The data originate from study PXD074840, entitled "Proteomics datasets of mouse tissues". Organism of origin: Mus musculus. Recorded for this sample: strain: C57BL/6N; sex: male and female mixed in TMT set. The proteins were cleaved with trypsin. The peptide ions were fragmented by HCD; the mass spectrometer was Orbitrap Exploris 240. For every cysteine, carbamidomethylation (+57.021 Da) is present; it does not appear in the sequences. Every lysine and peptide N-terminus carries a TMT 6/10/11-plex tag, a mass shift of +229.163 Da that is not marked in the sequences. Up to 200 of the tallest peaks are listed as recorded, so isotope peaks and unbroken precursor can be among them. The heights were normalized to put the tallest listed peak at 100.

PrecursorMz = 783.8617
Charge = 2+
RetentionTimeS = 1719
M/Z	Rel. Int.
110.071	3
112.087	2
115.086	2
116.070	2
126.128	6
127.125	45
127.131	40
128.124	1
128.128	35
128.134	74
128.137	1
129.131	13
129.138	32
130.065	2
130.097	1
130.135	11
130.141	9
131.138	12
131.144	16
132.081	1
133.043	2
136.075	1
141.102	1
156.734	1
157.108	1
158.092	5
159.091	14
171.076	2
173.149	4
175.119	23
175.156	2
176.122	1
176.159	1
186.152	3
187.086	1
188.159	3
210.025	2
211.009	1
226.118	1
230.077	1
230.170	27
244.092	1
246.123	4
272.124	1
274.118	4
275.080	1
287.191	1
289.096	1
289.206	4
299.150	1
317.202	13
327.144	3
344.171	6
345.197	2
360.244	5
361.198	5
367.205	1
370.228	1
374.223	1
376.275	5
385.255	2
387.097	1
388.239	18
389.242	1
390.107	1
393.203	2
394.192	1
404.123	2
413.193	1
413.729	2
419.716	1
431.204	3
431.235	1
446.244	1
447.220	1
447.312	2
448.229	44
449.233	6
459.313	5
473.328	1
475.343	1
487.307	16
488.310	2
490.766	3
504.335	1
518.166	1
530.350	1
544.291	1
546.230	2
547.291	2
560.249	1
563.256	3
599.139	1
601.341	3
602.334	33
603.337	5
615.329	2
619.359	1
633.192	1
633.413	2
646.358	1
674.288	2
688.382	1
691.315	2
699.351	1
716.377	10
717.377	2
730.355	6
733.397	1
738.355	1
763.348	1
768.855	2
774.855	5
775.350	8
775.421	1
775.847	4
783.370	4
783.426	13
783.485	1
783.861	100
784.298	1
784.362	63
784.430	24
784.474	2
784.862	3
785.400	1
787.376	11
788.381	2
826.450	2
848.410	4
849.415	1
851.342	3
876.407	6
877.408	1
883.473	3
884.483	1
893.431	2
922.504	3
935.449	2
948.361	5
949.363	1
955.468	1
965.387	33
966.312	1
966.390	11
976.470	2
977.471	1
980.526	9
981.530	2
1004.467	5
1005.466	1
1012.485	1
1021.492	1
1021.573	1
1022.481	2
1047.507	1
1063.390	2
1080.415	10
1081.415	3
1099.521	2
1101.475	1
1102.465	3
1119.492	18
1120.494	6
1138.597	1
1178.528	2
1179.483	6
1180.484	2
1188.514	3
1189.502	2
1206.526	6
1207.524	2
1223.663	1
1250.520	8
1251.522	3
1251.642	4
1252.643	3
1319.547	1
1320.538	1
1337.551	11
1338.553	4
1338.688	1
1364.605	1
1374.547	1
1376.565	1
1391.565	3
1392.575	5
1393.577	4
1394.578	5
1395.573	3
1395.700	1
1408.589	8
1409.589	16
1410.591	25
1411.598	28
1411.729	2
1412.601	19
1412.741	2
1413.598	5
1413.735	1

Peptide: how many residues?
It has 11 residues.

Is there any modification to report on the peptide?
No, none to report.

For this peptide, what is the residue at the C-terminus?
R = arginine.

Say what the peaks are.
[(175.119, "y1 +R"), (361.198, "y2 +W"), (448.229, "y3 +S"), (563.256, "y4 +D"), (691.315, "y5 +Q"), (851.342, "y6 +C"), (965.387, "y7 +N"), (1080.415, "y8 +D"), (1179.483, "y9 +V"), (1250.520, "y10 +A"), (317.202, "b1 +S"), (388.239, "b2 +A"), (487.307, "b3 +V"), (602.334, "b4 +D"), (716.377, "b5 +N"), (876.407, "b6 +C"), (1004.467, "b7 +Q"), (1119.492, "b8 +D"), (1206.526, "b9 +S"), (157.108, "y1-H2O"), (158.092, "y1-NH3"), (344.171, "y2-NH3"), (431.204, "y3-NH3"), (546.230, "y4-NH3"), (674.288, "y5-NH3"), (948.361, "y7-NH3"), (1063.390, "y8-NH3"), (370.228, "b2-H2O"), (699.351, "b5-NH3"), (1101.475, "b8-H2O"), (1102.465, "b8-NH3"), (1188.514, "b9-H2O"), (1189.502, "b9-NH3"), (289.206, "a1"), (360.244, "a2"), (459.313, "a3"), (688.382, "a5"), (848.410, "a6"), (976.470, "a7"), (1178.528, "a9"), (774.855, "precursor-H2O 2+"), (775.350, "precursor-NH3 2+"), (783.861, "precursor 2+"), (230.077, "int DN"), (244.092, "int QD"), (246.123, "int SW-CO"), (274.118, "int SW"), (275.080, "int NC"), (289.096, "int CQ"), (390.107, "int DNC"), (404.123, "int CQD"), (518.166, "int DNCQ"), (112.087, "imm(R-NH3)"), (133.043, "imm(C(cam))"), (159.091, "imm(W)"), (230.170, "intact tag"), (126.128, "tag reporter"), (127.125, "tag reporter"), (127.131, "tag reporter"), (128.124, "tag reporter"), (128.128, "tag reporter"), (128.134, "tag reporter"), (128.137, "tag reporter"), (129.131, "tag reporter"), (129.138, "tag reporter"), (130.135, "tag reporter"), (130.141, "tag reporter"), (131.138, "tag reporter"), (131.144, "tag reporter"), (176.122, "y1 isotope"), (389.242, "b2 isotope"), (449.233, "y3 isotope"), (488.310, "b3 isotope"), (603.337, "b4 isotope"), (717.377, "b5 isotope"), (775.847, "precursor-NH3 2+ isotope"), (784.362, "precursor 2+ isotope"), (784.862, "precursor 2+ 2nd isotope"), (849.415, "a6 isotope"), (877.408, "b6 isotope"), (949.363, "y7-NH3 isotope"), (966.390, "y7 isotope"), (977.471, "a7 isotope"), (1005.466, "b7 isotope"), (1081.415, "y8 isotope"), (1120.494, "b8 isotope"), (1180.484, "y9 isotope"), (1207.524, "b9 isotope"), (1251.522, "y10 isotope")]

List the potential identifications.
SAVDNCQDSWR
Reliability: 99%

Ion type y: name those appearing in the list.
y1, y2, y3, y4, y5, y6, y7, y8, y9 and y10.

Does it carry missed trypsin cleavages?
No missed sites.

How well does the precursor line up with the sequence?
We calculate m/z 783.8620, so the error is -0.4 ppm.